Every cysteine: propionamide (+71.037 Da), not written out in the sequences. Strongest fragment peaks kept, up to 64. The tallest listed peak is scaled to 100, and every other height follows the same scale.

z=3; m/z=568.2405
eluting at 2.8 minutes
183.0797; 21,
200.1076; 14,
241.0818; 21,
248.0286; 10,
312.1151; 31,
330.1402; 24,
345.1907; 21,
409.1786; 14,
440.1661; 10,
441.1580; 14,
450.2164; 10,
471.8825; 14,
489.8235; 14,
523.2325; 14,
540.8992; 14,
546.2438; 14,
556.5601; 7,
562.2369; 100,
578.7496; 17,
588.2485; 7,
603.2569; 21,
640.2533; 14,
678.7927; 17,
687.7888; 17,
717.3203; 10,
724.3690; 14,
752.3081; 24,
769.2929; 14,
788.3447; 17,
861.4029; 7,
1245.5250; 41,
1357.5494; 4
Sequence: QAEEAEEQANGHM(+15.99)SR, near certain, 99%
Error: -0.9 ppm
Bond coverage: 9 of 14
Stretches of unproven order: Q1-A2, A5-E6, E7-Q8, M13-R15
Identified fragments: 409.1786 (y(3)) | 546.2438 (y(4)) | 603.2569 (y(5)) | 717.3203 (y(6)) | 788.3447 (y(7)) | 523.2325 (y(9)++) | 1245.5250 (y(11)) | 687.7888 (y(12)++) | 752.3081 (y(13)++) | 578.7496 (y(10)-H2O++) | 1357.5494 (y(12)-NH3) | 678.7927 (y(12)-H2O++) | 183.0797 (b(2)-NH3) | 312.1151 (b(3)-NH3) | 441.1580 (b(4)-NH3) | 640.2533 (b(6)-H2O) | 769.2929 (b(7)-H2O) | 562.2369 (p-H2O+++)

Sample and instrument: Taxon: Dicentrarchus labrax. Conditions of this sample: run type: pooled QC. Proteolytic enzyme: trypsin. MS used: TripleTOF 5600.